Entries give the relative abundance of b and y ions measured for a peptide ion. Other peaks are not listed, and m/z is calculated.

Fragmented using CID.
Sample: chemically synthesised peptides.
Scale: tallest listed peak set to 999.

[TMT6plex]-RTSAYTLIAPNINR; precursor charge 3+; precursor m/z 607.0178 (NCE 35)
mz = 175.119 y = 10 ion = y1,
mz = 289.162 y = 20 ion = y2,
mz = 307.174 y = 130 ion = y5++,
mz = 323.198 y = 20 ion = b4++,
mz = 342.693 y = 50 ion = y6++,
mz = 399.235 y = 30 ion = y7++,
mz = 402.246 y = 30 ion = y3,
mz = 404.729 y = 50 ion = b5++,
mz = 455.253 y = 250 ion = b6++,
mz = 506.301 y = 20 ion = y9++,
mz = 511.795 y = 999 ion = b7++,
mz = 516.289 y = 70 ion = y4,
mz = 568.337 y = 899 ion = b8++,
mz = 574.351 y = 20 ion = b3,
mz = 587.833 y = 30 ion = y10++,
mz = 613.342 y = 490 ion = y5,
mz = 645.388 y = 20 ion = b4,
mz = 652.382 y = 10 ion = b10++,
mz = 666.867 y = 40 ion = y12++,
mz = 684.379 y = 579 ion = y6,
mz = 709.404 y = 100 ion = b11++,
mz = 717.391 y = 10 ion = y13++,
mz = 765.946 y = 30 ion = b12++,
mz = 797.463 y = 290 ion = y7,
mz = 808.451 y = 40 ion = b5,
mz = 822.967 y = 110 ion = b13++,
mz = 909.499 y = 80 ion = b6,
mz = 910.547 y = 70 ion = y8,
mz = 1011.595 y = 20 ion = y9,
mz = 1022.583 y = 130 ion = b7,
mz = 1135.667 y = 50 ion = b8,
mz = 1206.704 y = 40 ion = b9

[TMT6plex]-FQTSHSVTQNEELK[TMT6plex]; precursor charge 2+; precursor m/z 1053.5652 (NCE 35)
mz = 376.276 y = 220 ion = y1,
mz = 377.239 y = 140 ion = b1,
mz = 489.360 y = 310 ion = y2,
mz = 505.297 y = 190 ion = b2,
mz = 508.772 y = 10 ion = b7++,
mz = 606.345 y = 190 ion = b3,
mz = 618.402 y = 140 ion = y3,
mz = 623.325 y = 60 ion = b9++,
mz = 680.346 y = 50 ion = b10++,
mz = 693.377 y = 220 ion = b4,
mz = 707.380 y = 10 ion = y10++,
mz = 744.868 y = 70 ion = b11++,
mz = 747.445 y = 80 ion = y4,
mz = 801.420 y = 30 ion = y12++,
mz = 809.389 y = 110 ion = b12++,
mz = 830.436 y = 440 ion = b5,
mz = 861.488 y = 290 ion = y5,
mz = 865.931 y = 50 ion = b13++,
mz = 917.468 y = 280 ion = b6,
mz = 989.547 y = 999 ion = y6,
mz = 1016.536 y = 310 ion = b7,
mz = 1090.594 y = 639 ion = y7,
mz = 1117.584 y = 40 ion = b8,
mz = 1189.663 y = 250 ion = y8,
mz = 1245.642 y = 120 ion = b9,
mz = 1276.695 y = 400 ion = y9,
mz = 1359.685 y = 130 ion = b10,
mz = 1413.754 y = 370 ion = y10,
mz = 1488.728 y = 110 ion = b11,
mz = 1500.786 y = 230 ion = y11,
mz = 1601.833 y = 180 ion = y12,
mz = 1617.771 y = 190 ion = b12,
mz = 1729.892 y = 80 ion = y13,
mz = 1730.855 y = 180 ion = b13

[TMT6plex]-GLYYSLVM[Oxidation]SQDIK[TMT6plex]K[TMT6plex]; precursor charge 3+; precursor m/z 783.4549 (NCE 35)
mz = 376.276 y = 200 ion = y1,
mz = 423.812 y = 999 ion = y3++,
mz = 711.923 y = 599 ion = y8++

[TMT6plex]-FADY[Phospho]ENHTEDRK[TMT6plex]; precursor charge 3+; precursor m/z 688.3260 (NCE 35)
mz = 266.692 y = 759 ion = y2++,
mz = 324.206 y = 190 ion = y3++,
mz = 376.276 y = 290 ion = y1,
mz = 377.239 y = 300 ion = b1,
mz = 388.727 y = 100 ion = y4++,
mz = 439.251 y = 190 ion = y5++,
mz = 448.276 y = 120 ion = b2,
mz = 507.780 y = 410 ion = y6++,
mz = 532.377 y = 240 ion = y2,
mz = 563.303 y = 839 ion = b3,
mz = 564.802 y = 629 ion = y7++,
mz = 593.742 y = 90 ion = b7++,
mz = 629.323 y = 70 ion = y8++,
mz = 644.266 y = 599 ion = b8++,
mz = 647.404 y = 230 ion = y3,
mz = 708.787 y = 20 ion = b9++,
mz = 750.838 y = 999 ion = y9++,
mz = 766.301 y = 110 ion = b10++,
mz = 776.446 y = 50 ion = y4,
mz = 806.332 y = 50 ion = b4,
mz = 808.351 y = 200 ion = y10++,
mz = 843.870 y = 390 ion = y11++,
mz = 844.351 y = 160 ion = b11++,
mz = 877.494 y = 60 ion = y5,
mz = 935.375 y = 290 ion = b5,
mz = 1014.553 y = 20 ion = y6,
mz = 1049.418 y = 140 ion = b6,
mz = 1128.596 y = 30 ion = y7,
mz = 1186.477 y = 50 ion = b7,
mz = 1287.524 y = 10 ion = b8,
mz = 1416.567 y = 50 ion = b9,
mz = 1531.594 y = 130 ion = b10

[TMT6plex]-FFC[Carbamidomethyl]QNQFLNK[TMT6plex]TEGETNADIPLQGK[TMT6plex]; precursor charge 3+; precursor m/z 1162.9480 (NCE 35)
mz = 376.276 y = 20 ion = y1,
mz = 377.239 y = 30 ion = b1,
mz = 433.297 y = 70 ion = y2,
mz = 524.307 y = 40 ion = b2,
mz = 561.356 y = 60 ion = y3,
mz = 674.440 y = 20 ion = y4,
mz = 684.338 y = 20 ion = b3,
mz = 771.493 y = 500 ion = y5,
mz = 812.396 y = 30 ion = b4,
mz = 884.577 y = 380 ion = y6,
mz = 893.479 y = 90 ion = b10++,
mz = 926.439 y = 30 ion = b5,
mz = 944.003 y = 90 ion = b11++,
mz = 999.604 y = 110 ion = y7,
mz = 1008.524 y = 250 ion = b12++,
mz = 1030.075 y = 50 ion = y15++,
mz = 1037.035 y = 20 ion = b13++,
mz = 1054.498 y = 60 ion = b6,
mz = 1070.641 y = 80 ion = y8,
mz = 1087.097 y = 110 ion = y16++,
mz = 1101.556 y = 240 ion = b14++,
mz = 1143.639 y = 90 ion = y17++,
mz = 1152.080 y = 30 ion = b15++,
mz = 1184.684 y = 40 ion = y9,
mz = 1201.566 y = 60 ion = b7,
mz = 1209.102 y = 130 ion = b16++,
mz = 1217.173 y = 50 ion = y18++,
mz = 1244.620 y = 130 ion = b17++,
mz = 1281.202 y = 30 ion = y19++,
mz = 1285.731 y = 100 ion = y10,
mz = 1302.134 y = 999 ion = b18++,
mz = 1314.650 y = 70 ion = b8,
mz = 1338.224 y = 50 ion = y20++,
mz = 1358.676 y = 519 ion = b19++,
mz = 1402.253 y = 40 ion = y21++,
mz = 1414.774 y = 10 ion = y11,
mz = 1428.693 y = 30 ion = b9,
mz = 1463.744 y = 20 ion = b21++,
mz = 1471.795 y = 110 ion = y12,
mz = 1482.268 y = 50 ion = y22++,
mz = 1527.773 y = 80 ion = b22++,
mz = 1555.803 y = 90 ion = y23++,
mz = 1600.838 y = 30 ion = y13,
mz = 1701.886 y = 30 ion = y14,
mz = 1785.951 y = 20 ion = b10

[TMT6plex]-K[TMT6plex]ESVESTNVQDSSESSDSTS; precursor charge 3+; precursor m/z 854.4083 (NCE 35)
mz = 294.130 y = 10 ion = y3,
mz = 358.739 y = 30 ion = b2++,
mz = 402.255 y = 10 ion = b3++,
mz = 409.157 y = 10 ion = y4,
mz = 451.789 y = 70 ion = b4++,
mz = 496.189 y = 30 ion = y5,
mz = 516.310 y = 130 ion = b5++,
mz = 559.827 y = 50 ion = b6++,
mz = 583.221 y = 110 ion = y6,
mz = 587.428 y = 30 ion = b1,
mz = 610.350 y = 170 ion = b7++,
mz = 667.372 y = 220 ion = b8++,
mz = 712.263 y = 90 ion = y7,
mz = 716.906 y = 999 ion = b9++,
mz = 780.935 y = 619 ion = b10++,
mz = 799.295 y = 130 ion = y8,
mz = 803.503 y = 50 ion = b3,
mz = 838.449 y = 280 ion = b11++,
mz = 881.965 y = 300 ion = b12++,
mz = 886.327 y = 70 ion = y9,
mz = 902.571 y = 20 ion = b4,
mz = 925.481 y = 180 ion = b13++,
mz = 990.002 y = 689 ion = b14++,
mz = 1001.354 y = 140 ion = y10,
mz = 1031.614 y = 10 ion = b5,
mz = 1033.518 y = 210 ion = b15++,
mz = 1077.034 y = 130 ion = b16++,
mz = 1129.413 y = 200 ion = y11,
mz = 1134.548 y = 280 ion = b17++,
mz = 1178.064 y = 220 ion = b18++,
mz = 1219.693 y = 10 ion = b7,
mz = 1228.481 y = 50 ion = y12,
mz = 1342.524 y = 30 ion = y13,
mz = 1530.604 y = 10 ion = y15

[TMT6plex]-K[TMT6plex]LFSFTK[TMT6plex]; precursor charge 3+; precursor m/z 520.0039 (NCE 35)
mz = 294.218 y = 170 ion = b1++,
mz = 350.760 y = 290 ion = b2++,
mz = 376.276 y = 80 ion = y1,
mz = 424.294 y = 470 ion = b3++,
mz = 429.750 y = 60 ion = y5++,
mz = 467.810 y = 190 ion = b4++,
mz = 477.323 y = 140 ion = y2,
mz = 541.344 y = 60 ion = b5++,
mz = 587.428 y = 30 ion = b1,
mz = 591.868 y = 80 ion = b6++,
mz = 624.392 y = 130 ion = y3,
mz = 700.512 y = 999 ion = b2,
mz = 711.424 y = 260 ion = y4,
mz = 847.581 y = 10 ion = b3,
mz = 858.492 y = 90 ion = y5,
mz = 971.576 y = 50 ion = y6

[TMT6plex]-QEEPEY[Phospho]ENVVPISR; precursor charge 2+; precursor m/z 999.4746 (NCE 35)
mz = 358.229 y = 190 ion = b1,
mz = 375.235 y = 10 ion = y3,
mz = 472.288 y = 959 ion = y4,
mz = 487.271 y = 430 ion = b2,
mz = 571.356 y = 310 ion = y5,
mz = 616.314 y = 879 ion = b3,
mz = 670.425 y = 90 ion = y6,
mz = 691.821 y = 20 ion = y11++,
mz = 713.367 y = 30 ion = b4,
mz = 784.468 y = 300 ion = y7,
mz = 842.409 y = 230 ion = b5,
mz = 913.510 y = 80 ion = y8,
mz = 1085.439 y = 90 ion = b6,
mz = 1156.540 y = 170 ion = y9,
mz = 1214.482 y = 160 ion = b7,
mz = 1285.582 y = 70 ion = y10,
mz = 1328.525 y = 90 ion = b8,
mz = 1382.635 y = 919 ion = y11,
mz = 1427.593 y = 350 ion = b9,
mz = 1511.678 y = 80 ion = y12,
mz = 1526.661 y = 999 ion = b10,
mz = 1623.714 y = 80 ion = b11,
mz = 1640.720 y = 30 ion = y13,
mz = 1736.798 y = 70 ion = b12,
mz = 1823.830 y = 30 ion = b13

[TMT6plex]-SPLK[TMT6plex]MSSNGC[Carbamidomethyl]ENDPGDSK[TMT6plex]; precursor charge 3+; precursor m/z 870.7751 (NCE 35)
mz = 317.202 y = 20 ion = b1,
mz = 376.276 y = 20 ion = y1,
mz = 463.308 y = 160 ion = y2,
mz = 508.322 y = 10 ion = b5++,
mz = 551.838 y = 10 ion = b6++,
mz = 578.335 y = 20 ion = y3,
mz = 635.356 y = 10 ion = y4,
mz = 652.376 y = 50 ion = b8++,
mz = 680.887 y = 20 ion = b9++,
mz = 732.409 y = 519 ion = y5,
mz = 760.902 y = 40 ion = b10++,
mz = 798.344 y = 30 ion = y13++,
mz = 825.423 y = 100 ion = b11++,
mz = 847.436 y = 30 ion = y6,
mz = 882.445 y = 50 ion = b12++,
mz = 884.597 y = 10 ion = b4,
mz = 939.958 y = 999 ion = b13++,
mz = 961.479 y = 20 ion = y7,
mz = 1015.637 y = 10 ion = b5,
mz = 1074.509 y = 180 ion = b16++,
mz = 1147.562 y = 60 ion = y17++

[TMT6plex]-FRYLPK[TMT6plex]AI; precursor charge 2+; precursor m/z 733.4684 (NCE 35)
mz = 377.239 y = 60 ion = b1,
mz = 385.771 y = 40 ion = y5++,
mz = 533.340 y = 160 ion = b2,
mz = 545.353 y = 70 ion = y7++,
mz = 560.397 y = 60 ion = y3,
mz = 632.403 y = 579 ion = b6++,
mz = 657.450 y = 729 ion = y4,
mz = 667.921 y = 999 ion = b7++,
mz = 696.403 y = 130 ion = b3,
mz = 770.534 y = 150 ion = y5,
mz = 809.487 y = 300 ion = b4,
mz = 906.540 y = 40 ion = b5,
mz = 933.597 y = 300 ion = y6,
mz = 1089.698 y = 40 ion = y7

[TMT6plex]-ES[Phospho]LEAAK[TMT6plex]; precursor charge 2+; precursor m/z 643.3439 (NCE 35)
mz = 324.200 y = 10 ion = y4++,
mz = 359.213 y = 390 ion = b1,
mz = 376.276 y = 849 ion = y1,
mz = 380.742 y = 40 ion = y5++,
mz = 447.313 y = 500 ion = y2,
mz = 464.241 y = 40 ion = y6++,
mz = 518.350 y = 829 ion = y3,
mz = 526.211 y = 220 ion = b2,
mz = 647.393 y = 60 ion = y4,
mz = 760.477 y = 999 ion = y5,
mz = 768.338 y = 380 ion = b4,
mz = 839.375 y = 250 ion = b5,
mz = 910.412 y = 320 ion = b6,
mz = 927.475 y = 150 ion = y6

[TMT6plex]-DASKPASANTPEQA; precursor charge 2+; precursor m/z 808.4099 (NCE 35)
mz = 345.197 y = 70 ion = b1,
mz = 347.156 y = 10 ion = y3,
mz = 416.234 y = 10 ion = b2,
mz = 444.209 y = 639 ion = y4,
mz = 479.264 y = 40 ion = b8++,
mz = 536.285 y = 70 ion = b9++,
mz = 545.257 y = 140 ion = y5,
mz = 557.280 y = 30 ion = y11++,
mz = 586.809 y = 70 ion = b10++,
mz = 600.796 y = 50 ion = y12++,
mz = 631.361 y = 589 ion = b4,
mz = 635.335 y = 60 ion = b11++,
mz = 636.315 y = 30 ion = y13++,
mz = 659.299 y = 110 ion = y6,
mz = 699.857 y = 220 ion = b12++,
mz = 728.414 y = 160 ion = b5,
mz = 730.337 y = 120 ion = y7,
mz = 763.886 y = 959 ion = b13++,
mz = 817.369 y = 10 ion = y8,
mz = 886.483 y = 100 ion = b7,
mz = 888.406 y = 40 ion = y9,
mz = 957.520 y = 200 ion = b8,
mz = 985.458 y = 400 ion = y10,
mz = 1071.563 y = 110 ion = b9,
mz = 1172.611 y = 999 ion = b10,
mz = 1271.623 y = 30 ion = y13,
mz = 1398.706 y = 70 ion = b12

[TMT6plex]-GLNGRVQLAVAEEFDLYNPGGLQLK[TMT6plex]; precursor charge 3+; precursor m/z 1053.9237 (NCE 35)
mz = 376.276 y = 235 ion = y1,
mz = 471.303 y = 176 ion = y7++,
mz = 489.360 y = 118 ion = y2,
mz = 617.418 y = 118 ion = y3,
mz = 619.383 y = 176 ion = b10++,
mz = 654.901 y = 59 ion = b11++,
mz = 719.422 y = 118 ion = b12++,
mz = 730.502 y = 118 ion = y4,
mz = 783.944 y = 176 ion = b13++,
mz = 787.524 y = 118 ion = y5,
mz = 797.446 y = 118 ion = y12++,
mz = 844.545 y = 176 ion = y6,
mz = 857.478 y = 118 ion = b14++,
mz = 861.967 y = 59 ion = y13++,
mz = 914.991 y = 999 ion = b15++,
mz = 941.598 y = 881 ion = y7,
mz = 954.568 y = 176 ion = b7,
mz = 962.007 y = 118 ion = y15++,
mz = 971.533 y = 646 ion = b16++,
mz = 1011.541 y = 353 ion = y16++,
mz = 1110.087 y = 705 ion = b18++,
mz = 1138.689 y = 118 ion = b9,
mz = 1158.613 y = 118 ion = b19++,
mz = 1167.631 y = 59 ion = y19++,
mz = 1187.124 y = 118 ion = b20++,
mz = 1215.634 y = 118 ion = b21++,
mz = 1218.704 y = 176 ion = y9,
mz = 1237.758 y = 118 ion = b10,
mz = 1272.176 y = 235 ion = b22++,
mz = 1308.795 y = 118 ion = b11,
mz = 1331.788 y = 176 ion = y10,
mz = 1336.206 y = 118 ion = b23++,
mz = 1392.748 y = 235 ion = b24++,
mz = 1437.290 y = 59 ion = y24++,
mz = 1446.815 y = 59 ion = y11